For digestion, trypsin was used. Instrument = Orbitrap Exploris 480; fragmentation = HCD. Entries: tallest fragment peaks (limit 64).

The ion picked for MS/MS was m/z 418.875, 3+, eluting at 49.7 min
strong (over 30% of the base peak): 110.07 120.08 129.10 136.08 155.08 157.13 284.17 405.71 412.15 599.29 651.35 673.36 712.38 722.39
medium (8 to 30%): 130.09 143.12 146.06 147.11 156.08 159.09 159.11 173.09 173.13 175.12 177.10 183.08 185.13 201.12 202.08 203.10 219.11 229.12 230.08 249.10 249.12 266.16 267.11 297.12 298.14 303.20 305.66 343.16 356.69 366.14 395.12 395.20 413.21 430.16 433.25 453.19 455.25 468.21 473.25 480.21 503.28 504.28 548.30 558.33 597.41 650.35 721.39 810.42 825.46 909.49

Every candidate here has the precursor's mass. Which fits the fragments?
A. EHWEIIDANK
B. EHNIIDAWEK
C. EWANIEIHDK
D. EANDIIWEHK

The answer is EANDIIWEHK, option D.

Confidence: confident
Assigned peaks:
147.11	y1
284.17	y2
413.21	y3
599.29	y4
712.38	y5
356.69	y5++
825.46	y6
430.16	b4
129.10	y1-H2O
130.09	y1-NH3
266.16	y2-H2O
395.20	y3-H2O
183.08	b2-H2O
297.12	b3-H2O
412.15	b4-H2O
173.09	a2
343.16	internal NDI
453.19	internal WEH
110.07	Imm-H
159.09	Imm-W